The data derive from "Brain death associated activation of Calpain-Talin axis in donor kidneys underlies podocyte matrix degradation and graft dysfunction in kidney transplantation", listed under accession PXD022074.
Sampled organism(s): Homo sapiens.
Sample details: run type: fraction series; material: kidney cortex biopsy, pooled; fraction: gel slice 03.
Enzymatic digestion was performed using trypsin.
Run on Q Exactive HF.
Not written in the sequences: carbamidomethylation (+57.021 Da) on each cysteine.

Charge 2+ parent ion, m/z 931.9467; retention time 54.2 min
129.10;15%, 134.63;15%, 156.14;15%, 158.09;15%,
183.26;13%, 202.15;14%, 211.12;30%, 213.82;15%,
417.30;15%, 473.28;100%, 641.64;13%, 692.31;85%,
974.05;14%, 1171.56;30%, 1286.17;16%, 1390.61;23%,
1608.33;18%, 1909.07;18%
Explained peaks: y4 at 473.28; y10 at 1171.56; b5 at 692.31; b11 at 1390.61; y1-17 at 158.09; b2-17 at 211.12
Best hit: ARWYDYYTGVDINAR, 60%